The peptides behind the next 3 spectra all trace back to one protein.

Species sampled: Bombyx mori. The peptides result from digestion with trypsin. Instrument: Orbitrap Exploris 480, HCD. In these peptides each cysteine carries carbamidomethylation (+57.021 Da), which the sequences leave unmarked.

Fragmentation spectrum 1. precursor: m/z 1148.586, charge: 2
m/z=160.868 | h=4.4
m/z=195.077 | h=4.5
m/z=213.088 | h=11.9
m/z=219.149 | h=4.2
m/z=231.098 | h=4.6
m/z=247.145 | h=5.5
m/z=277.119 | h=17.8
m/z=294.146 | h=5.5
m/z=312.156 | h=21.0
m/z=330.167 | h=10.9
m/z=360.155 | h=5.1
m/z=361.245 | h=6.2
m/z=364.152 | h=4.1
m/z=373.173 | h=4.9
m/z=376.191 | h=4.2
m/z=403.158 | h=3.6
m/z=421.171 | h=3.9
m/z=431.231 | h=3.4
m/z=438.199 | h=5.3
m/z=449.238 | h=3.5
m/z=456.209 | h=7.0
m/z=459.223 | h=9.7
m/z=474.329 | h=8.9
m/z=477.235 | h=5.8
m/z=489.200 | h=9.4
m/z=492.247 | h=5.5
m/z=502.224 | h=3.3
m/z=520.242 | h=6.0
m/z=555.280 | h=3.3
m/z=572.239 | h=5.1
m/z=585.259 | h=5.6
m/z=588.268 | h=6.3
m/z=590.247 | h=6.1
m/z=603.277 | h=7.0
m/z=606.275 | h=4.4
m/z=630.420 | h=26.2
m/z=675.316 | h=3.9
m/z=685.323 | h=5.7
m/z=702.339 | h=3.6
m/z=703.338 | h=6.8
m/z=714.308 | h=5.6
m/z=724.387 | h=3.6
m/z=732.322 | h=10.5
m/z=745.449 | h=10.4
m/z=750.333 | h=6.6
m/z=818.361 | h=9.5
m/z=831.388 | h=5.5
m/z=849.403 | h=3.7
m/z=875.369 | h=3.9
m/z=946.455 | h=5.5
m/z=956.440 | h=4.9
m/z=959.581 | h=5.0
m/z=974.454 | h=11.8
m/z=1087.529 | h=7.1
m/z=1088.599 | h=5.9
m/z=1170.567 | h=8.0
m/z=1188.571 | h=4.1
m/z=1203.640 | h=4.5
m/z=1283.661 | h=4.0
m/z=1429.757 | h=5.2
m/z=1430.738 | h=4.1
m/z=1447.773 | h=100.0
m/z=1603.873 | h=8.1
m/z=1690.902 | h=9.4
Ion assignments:
361.245 → y3 +TIK
474.329 → y4 +L
630.420 → y6 +GV
745.449 → y7 +D
959.581 → y9 +TI
1203.640 → y11 +DE
1447.773 → y13 +PF
724.387 → y13++
1603.873 → y15 +GV
1690.902 → y16 +S
231.098 → b2 +ET
330.167 → b3 +V
477.235 → b4 +F
606.275 → b5 +E
750.333 → b7 +SG
849.403 → b8 +V
946.455 → b9 +P
1429.757 → y13-H2O
1430.738 → y13-NH3
213.088 → b2-H2O
312.156 → b3-H2O
459.223 → b4-H2O
588.268 → b5-H2O
732.322 → b7-H2O
831.388 → b8-H2O
449.238 → a4
219.149 → internal VF-CO
247.145 → internal VF
277.119 → internal FE
360.155 → internal PFD
364.152 → internal FES
373.173 → internal ESGV
421.171 → internal FESG
489.200 → internal PFDE
590.247 → internal PFDET
ID: ETVFESGVPFDETIDGVLTIK, probability 99%

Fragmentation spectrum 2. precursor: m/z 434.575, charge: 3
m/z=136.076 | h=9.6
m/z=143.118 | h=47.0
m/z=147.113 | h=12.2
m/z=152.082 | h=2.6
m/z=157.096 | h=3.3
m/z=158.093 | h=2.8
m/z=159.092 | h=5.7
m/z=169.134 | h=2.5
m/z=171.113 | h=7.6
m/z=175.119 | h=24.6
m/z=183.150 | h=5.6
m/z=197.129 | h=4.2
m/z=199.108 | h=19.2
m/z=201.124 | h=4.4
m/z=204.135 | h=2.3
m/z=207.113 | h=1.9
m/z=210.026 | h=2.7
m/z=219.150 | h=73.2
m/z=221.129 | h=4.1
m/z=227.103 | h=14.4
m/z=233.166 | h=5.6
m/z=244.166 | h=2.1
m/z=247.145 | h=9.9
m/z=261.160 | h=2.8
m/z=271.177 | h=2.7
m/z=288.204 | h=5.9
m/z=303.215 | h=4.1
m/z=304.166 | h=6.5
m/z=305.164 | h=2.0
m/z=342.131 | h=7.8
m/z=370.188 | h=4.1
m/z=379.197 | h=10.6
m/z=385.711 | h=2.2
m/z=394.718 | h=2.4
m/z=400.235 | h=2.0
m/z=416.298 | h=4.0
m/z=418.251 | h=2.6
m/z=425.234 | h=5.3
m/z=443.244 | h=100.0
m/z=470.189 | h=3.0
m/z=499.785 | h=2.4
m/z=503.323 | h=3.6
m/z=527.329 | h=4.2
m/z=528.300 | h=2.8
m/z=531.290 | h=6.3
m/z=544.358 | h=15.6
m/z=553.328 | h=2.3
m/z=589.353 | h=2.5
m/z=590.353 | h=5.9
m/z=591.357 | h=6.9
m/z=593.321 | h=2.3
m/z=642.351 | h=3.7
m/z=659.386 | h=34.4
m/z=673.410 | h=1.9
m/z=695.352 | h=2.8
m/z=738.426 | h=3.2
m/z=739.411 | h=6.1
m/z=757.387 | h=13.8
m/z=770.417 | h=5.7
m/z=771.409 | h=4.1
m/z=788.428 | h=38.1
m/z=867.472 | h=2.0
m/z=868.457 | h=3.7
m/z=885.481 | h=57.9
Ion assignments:
147.113 → y1 +K
303.215 → y2 +R
416.298 → y3 +I
544.358 → y4 +Q
659.386 → y5 +D
788.428 → y6 +E
394.718 → y6++
885.481 → y7 +P
443.244 → y7++
499.785 → y8++ +L
528.300 → y9++ +G
247.145 → b2 +FV
304.166 → b3 +G
527.329 → y4-NH3
770.417 → y6-H2O
771.409 → y6-NH3
385.711 → y6-H2O++
867.472 → y7-H2O
868.457 → y7-NH3
219.150 → a2
143.118 → internal GL-CO
157.096 → internal VG
171.113 → internal GL
199.108 → internal PE-CO
227.103 → internal PE
342.131 → internal PED
470.189 → internal PEDQ
ID: FVGLPEDQIRK, probability 90%

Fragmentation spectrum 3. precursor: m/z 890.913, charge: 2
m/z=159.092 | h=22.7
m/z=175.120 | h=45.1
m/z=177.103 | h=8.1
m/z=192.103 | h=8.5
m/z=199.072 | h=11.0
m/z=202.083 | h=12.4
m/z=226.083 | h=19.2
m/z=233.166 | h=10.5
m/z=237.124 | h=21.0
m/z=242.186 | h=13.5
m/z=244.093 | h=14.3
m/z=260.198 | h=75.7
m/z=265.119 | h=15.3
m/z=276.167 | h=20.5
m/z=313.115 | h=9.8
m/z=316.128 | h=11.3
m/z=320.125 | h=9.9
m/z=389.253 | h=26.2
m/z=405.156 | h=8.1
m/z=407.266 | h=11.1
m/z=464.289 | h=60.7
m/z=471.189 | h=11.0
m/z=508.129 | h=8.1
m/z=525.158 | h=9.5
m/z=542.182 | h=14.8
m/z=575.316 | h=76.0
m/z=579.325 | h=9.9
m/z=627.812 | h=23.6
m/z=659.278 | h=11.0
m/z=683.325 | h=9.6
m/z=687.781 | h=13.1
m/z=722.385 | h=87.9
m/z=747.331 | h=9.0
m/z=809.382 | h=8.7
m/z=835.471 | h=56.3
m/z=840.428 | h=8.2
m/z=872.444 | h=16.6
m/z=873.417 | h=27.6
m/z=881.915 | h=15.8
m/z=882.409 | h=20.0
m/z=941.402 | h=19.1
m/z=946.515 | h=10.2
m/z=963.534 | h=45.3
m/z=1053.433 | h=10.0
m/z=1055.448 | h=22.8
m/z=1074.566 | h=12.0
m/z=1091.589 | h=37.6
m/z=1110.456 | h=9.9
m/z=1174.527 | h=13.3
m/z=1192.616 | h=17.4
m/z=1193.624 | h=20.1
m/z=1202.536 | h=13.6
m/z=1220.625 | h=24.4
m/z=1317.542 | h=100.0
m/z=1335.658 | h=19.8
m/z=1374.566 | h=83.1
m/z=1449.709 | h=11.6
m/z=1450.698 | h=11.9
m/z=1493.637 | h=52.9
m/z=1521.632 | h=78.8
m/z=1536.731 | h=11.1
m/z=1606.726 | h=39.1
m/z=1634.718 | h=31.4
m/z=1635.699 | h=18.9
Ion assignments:
260.198 → y2 +LK
407.266 → y3 +F
464.289 → y4 +G
840.428 → y7 +NFD
627.812 → y10++ +REE
809.382 → y13++ +TFD
265.119 → b2 +YT
941.402 → b7
1055.448 → b8 +N
1317.542 → b10 +FD
659.278 → b10++
1374.566 → b11 +G
687.781 → b11++
1521.632 → b12 +F
1634.718 → b13 +L
242.186 → y2-H2O
237.124 → a2
1493.637 → a12
1606.726 → a13
881.915 → p-H2O++
882.409 → p-NH3++
320.125 → internal FDG
ID: YTFDREENFDGFLK, probability 99%
Probable second peptide in the scan: ENSNDEQQLFGELTR (2+, m/z 890.41): y1 175.120, b2 244.093, y2 276.167, y3 389.253, y5 575.316, y6 722.385, y7 835.471, y8 963.534, y9 1091.589, y10 1220.625, y11 1335.658, y12 1449.709, y13 1536.731

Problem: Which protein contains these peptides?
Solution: Fatty acid binding protein (BmFABP2, Q2F5R6).

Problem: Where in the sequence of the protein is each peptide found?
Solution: YTFDREENFDGFLK (8-21), FVGLPEDQIRK (22-32), ETVFESGVPFDETIDGVLTIK (61-81).

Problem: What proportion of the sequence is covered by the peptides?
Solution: The coverage comes to 46 of 132 residues, or 35%.